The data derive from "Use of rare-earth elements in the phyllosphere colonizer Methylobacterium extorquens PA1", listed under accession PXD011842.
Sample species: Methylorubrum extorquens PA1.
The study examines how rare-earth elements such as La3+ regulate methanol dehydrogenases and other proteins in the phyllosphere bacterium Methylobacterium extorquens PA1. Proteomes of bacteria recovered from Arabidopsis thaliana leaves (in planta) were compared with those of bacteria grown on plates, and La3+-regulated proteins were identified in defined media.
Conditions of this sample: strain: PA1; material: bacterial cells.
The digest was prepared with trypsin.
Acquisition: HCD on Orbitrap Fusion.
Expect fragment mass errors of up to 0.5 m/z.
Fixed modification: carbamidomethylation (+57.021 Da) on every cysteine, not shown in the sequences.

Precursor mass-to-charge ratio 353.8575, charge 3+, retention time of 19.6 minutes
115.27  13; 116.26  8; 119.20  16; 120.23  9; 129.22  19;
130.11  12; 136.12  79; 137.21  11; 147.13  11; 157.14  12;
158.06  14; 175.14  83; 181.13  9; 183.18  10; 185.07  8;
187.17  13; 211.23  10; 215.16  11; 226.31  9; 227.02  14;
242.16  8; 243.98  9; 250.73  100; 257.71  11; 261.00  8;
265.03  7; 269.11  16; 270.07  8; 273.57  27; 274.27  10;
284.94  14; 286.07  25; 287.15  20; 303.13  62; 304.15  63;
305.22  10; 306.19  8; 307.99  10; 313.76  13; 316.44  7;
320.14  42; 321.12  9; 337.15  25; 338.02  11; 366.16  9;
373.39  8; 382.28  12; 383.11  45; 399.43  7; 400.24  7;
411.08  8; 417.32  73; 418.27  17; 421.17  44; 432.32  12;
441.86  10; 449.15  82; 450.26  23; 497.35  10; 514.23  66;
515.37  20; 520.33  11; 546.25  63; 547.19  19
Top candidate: YREPPLER
ID confidence: very high, 99%
Mods: none
Formula: C47H74N14O14
Cleavages seen: 5 of 7
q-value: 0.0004
Protein match: Glutamine--fructose-6-phosphate aminotransferase [isomerizing] (glmS, A0AAX3WDS7)
Position in protein: 331-338
Protein's organism: Methylorubrum extorquens
Stretches of unproven order: Y1-R2, E3-P4
Peak assignments: 136.12 (imm(Y)), 157.14 (y1-18), 158.06 (y1-17), 175.14 (y1), 257.71 (y4^2), 303.13 (b2-17), 304.15 (y2), 320.14 (b2), 417.32 (y3), 418.27 (y3 M+1), 421.17 (a3), 449.15 (b3 or y7^2), 514.23 (y4), 515.37 (y4 M+1), 546.25 (b4), 547.19 (b4 M+1)